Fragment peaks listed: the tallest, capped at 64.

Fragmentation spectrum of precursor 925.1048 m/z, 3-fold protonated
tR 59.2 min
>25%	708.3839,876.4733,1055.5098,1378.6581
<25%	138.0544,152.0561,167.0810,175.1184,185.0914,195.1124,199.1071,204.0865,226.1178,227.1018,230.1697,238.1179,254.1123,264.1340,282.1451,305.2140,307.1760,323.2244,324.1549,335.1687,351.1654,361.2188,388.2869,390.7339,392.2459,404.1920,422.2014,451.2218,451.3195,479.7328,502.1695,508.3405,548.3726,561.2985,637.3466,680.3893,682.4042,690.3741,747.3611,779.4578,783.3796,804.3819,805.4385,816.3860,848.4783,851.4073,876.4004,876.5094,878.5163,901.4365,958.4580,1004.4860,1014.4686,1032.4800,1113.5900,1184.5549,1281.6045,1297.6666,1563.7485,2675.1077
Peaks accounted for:
175.1184,y1 +R
361.2188,y3 +SV
561.2985,y5 +AE
747.3611,y7 +GE
804.3819,y8 +G
901.4365,y9 +P
451.2218,y9(2+)
958.4580,y10 +G
479.7328,y10(2+)
1055.5098,y11 +P
1184.5549,y12 +E
1281.6045,y13 +P
1378.6581,y14 +P
392.2459,b1 +[+304.2071]-S
637.3466,b4 +SGT
708.3839,b5 +A
805.4385,b6 +P
876.4733,b7 +A
816.3860,y17-98(2+)
690.3741,b5-18
1113.5900,b10-98
1297.6666,b12-98
680.3893,a5
848.4783,a7
167.0810,int(PS-18)
185.0914,int(PS)
195.1124,int(PP)
199.1071,int(PE-28)
227.1018,int(PE)
264.1340,int(PSP-18)
282.1451,int(PSP)
324.1549,int(PPE)
305.2140,whole tag
Likeliest peptide: [+304.2071]-SSGTAPAPAS[+79.9663]PSPPEPGPGGEAESVR (65%) / [+304.2071]-SSGTAPAPASPS[+79.9663]PPEPGPGGEAESVR (35%)
Same sequence; the site is what is uncertain.
Protein: Spastin (Spast, Q9QYY8)
Location: 90-115
Species: Mus musculus
Observed mass: 2772.293 Da

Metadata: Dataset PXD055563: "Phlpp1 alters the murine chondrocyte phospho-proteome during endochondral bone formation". The biological material was derived from Mus musculus. The sample: material: chondrocytes; extract: phosphopeptide enriched (Fe-NTA); fraction: 05. Enzymatic digestion was performed using trypsin. Acquired on Orbitrap Fusion Lumos.